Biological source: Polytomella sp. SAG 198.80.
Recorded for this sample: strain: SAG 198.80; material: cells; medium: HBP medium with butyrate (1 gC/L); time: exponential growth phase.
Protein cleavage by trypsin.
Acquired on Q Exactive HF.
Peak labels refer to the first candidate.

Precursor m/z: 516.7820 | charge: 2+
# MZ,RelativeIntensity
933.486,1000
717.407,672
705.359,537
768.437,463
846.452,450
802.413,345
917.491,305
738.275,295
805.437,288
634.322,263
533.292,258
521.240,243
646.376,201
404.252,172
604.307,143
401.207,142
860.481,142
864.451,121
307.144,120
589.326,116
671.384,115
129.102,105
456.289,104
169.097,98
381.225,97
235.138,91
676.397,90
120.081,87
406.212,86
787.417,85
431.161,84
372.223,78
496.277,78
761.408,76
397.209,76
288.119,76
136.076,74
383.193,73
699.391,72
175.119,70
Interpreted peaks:
933.486,y9
717.407,y7
846.452,y8
533.292,y5
646.376,y6
404.252,y4
129.102,y1-H2O
169.097,b2-H2O
288.119,SEA internal
Proposed peptides:
1. VSEALESVAK	99%
Molecular formula: C44H77N11O17; Theoretical neutral mass: 1031.5499 Da; Precursor mass error: -0.4 ppm; Bond coverage: 6 of 9; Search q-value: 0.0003; Measured neutral mass: 1031.549 Da; Order taken from the database: S7-K10